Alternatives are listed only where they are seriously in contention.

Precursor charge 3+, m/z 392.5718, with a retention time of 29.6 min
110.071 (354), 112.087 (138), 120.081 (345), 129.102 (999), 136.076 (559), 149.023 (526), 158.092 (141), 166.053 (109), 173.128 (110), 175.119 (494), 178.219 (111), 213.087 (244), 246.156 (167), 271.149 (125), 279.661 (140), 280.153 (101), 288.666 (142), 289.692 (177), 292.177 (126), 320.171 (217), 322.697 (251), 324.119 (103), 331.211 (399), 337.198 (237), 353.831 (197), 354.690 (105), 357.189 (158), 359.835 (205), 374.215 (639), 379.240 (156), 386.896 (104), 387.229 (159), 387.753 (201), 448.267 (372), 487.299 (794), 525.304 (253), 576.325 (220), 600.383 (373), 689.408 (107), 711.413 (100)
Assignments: [(112.087, "Imm-R-NH3"), (136.076, "Imm-Y"), (158.092, "y1-NH3"), (175.119, "y1"), (246.156, "y2"), (279.661, "b4-H2O(2+)"), (280.153, "b4-NH3(2+)"), (288.666, "b4(2+)"), (292.177, "a2"), (320.171, "b2"), (357.189, "y3-NH3"), (374.215, "y3"), (386.896, "precursor-NH3(3+)"), (448.267, "b3"), (487.299, "y4"), (576.325, "b4"), (600.383, "y5"), (689.408, "b5"), (711.413, "y6-NH3")]
Sequences that fit:
1) RYKQLLQAR | secure
PTMs: none
Formula: C52H90N18O13
Theoretical neutral mass: 1174.6935 Da
Precursor error: +0.1 ppm
Bond coverage: 7 of 8
Protein match: Protein SFI1 homolog (SFI1, A8K8P3)
Position in protein: 468-476
Measured neutral mass: 1174.694 Da

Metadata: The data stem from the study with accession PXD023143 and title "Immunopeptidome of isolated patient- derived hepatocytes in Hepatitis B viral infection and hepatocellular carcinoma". Sample: Homo sapiens. The sample: extract: HLA-I bound peptides (immunoprecipitation). The samples were not digested with a protease. Acquisition: HCD on Orbitrap Fusion Lumos.